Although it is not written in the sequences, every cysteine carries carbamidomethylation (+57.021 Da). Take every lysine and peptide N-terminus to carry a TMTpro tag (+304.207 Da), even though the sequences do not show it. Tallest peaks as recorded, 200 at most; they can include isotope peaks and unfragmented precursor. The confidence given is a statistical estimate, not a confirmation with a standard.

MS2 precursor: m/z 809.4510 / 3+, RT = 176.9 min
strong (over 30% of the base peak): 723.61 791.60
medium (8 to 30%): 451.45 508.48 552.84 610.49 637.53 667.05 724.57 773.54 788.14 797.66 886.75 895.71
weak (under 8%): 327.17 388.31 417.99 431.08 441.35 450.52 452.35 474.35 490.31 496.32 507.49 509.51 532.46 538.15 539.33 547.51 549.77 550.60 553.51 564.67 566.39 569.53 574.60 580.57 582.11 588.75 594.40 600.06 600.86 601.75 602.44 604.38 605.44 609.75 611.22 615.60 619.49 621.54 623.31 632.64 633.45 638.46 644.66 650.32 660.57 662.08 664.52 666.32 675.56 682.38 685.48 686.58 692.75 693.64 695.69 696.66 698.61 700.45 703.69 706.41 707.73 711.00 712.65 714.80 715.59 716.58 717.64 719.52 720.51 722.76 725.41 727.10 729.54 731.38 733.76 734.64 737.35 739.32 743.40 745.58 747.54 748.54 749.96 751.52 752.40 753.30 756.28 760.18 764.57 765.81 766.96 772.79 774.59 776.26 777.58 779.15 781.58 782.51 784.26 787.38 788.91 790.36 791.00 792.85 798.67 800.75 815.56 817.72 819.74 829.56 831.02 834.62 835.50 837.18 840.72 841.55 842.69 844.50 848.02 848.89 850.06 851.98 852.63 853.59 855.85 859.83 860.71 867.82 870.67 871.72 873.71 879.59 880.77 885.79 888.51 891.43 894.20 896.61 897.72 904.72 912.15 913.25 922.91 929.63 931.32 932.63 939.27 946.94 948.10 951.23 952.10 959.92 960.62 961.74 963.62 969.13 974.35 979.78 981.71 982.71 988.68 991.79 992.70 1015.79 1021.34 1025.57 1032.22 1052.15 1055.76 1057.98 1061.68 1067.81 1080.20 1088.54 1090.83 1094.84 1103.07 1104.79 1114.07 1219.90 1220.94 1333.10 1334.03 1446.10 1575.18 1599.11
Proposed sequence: AIIEEMLDLLEQSEGK - 0.99
PTMs: only the fixed ones | Elemental formula: C94[13C]14H182N20[15N]4O35S | Theoretical neutral mass: 2425.3271 Da | Error: +1.7 ppm | Share of listed intensity explained: 37% | Cleavages seen: 11 of 15 | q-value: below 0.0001 | Source protein: Pyroglutamyl-peptidase 1 (PGPEP1, Q9NXJ5) | Position in protein: 187-202 | Species: Homo sapiens | Residues whose order the peaks leave open: A1-E5
Peak annotations: 451.45 -> y1 | 452.35 -> y1 M+1 | 508.48 -> y2 | 509.51 -> y2 M+1 | 552.84 -> b7 2+ | 610.49 -> b8 2+ | 619.49 -> y3-H2O | 637.53 -> y3 | 638.46 -> y3 M+1 | 662.08 -> y9 2+ | 667.05 -> b9 2+ | 723.61 -> b10 2+ | 724.57 -> y4 | 725.41 -> y4 M+1 | 788.14 -> b11 2+ | 852.63 -> y5 | 853.59 -> y5 M+1 | 860.71 -> b5 | 886.75 -> b13-H2O 2+ | 895.71 -> b13 2+ | 981.71 -> y6 | 982.71 -> y6 M+1 | 988.68 -> b15 2+ | 991.79 -> b6 | 992.70 -> b6 M+1 | 1104.79 -> b7 | 1219.90 -> b8 | 1220.94 -> b8 M+1 | 1446.10 -> b10

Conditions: Sample organism: Homo sapiens. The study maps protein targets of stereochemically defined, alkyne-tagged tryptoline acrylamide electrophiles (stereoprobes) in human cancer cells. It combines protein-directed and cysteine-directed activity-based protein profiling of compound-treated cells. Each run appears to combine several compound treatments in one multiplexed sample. Sample conditions: strain: Ramos; material: cells. enzyme=trypsin. How were the ions fragmented? By CID. Fragment m/z values are accurate only to about 0.5.